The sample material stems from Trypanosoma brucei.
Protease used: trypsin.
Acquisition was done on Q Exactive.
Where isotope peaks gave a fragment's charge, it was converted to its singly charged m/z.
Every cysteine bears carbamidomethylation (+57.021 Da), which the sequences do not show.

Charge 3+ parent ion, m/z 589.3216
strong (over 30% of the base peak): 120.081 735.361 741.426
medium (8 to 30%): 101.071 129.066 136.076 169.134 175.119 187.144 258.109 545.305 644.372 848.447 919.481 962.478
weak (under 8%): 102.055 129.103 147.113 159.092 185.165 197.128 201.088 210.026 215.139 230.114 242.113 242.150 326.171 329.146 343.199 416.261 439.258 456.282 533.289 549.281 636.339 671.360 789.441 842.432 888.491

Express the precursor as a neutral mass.
With 1.00728 as the proton mass, (m/z − 1.00728) × 3 = 1764.943 Da.

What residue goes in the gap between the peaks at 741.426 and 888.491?
The gap equals 147.065 and corresponds to phenylalanine (F), which has a residue mass of 147.068.

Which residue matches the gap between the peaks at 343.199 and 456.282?
It works out to 113.083, which fits leucine or isoleucine (L/I) (residue mass 113.084).

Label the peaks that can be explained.
175.119 -> y1 +R, 416.261 -> y3 +IQ, 545.305 -> y4 +E, 644.372 -> y5 +V, 741.426 -> y6 +P, 888.491 -> y7 +F, 230.114 -> b2 +QT, 343.199 -> b3 +L, 456.282 -> b4 +L, 326.171 -> b3-NH3, 439.258 -> b4-NH3, 101.071 -> a1, 169.134 -> int(PV-CO), 187.144 -> int(TL-CO), 197.128 -> int(PV), 215.139 -> int(TL), 242.150 -> int(IQ), 102.055 -> immonium E, 120.081 -> immonium F, 136.076 -> immonium Y

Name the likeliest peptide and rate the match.
  QTLLYSATFPVEIQR [0.99]

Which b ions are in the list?
b2, b3 and b4.

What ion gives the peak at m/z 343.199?
The peak at m/z 343.199 belongs to b3, i.e. the first 3 residues (QTL), charge 1+.

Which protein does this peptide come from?
Probable eukaryotic initiation factor 4A (Tb10.61.2130, Q388E8), residues 349 to 363.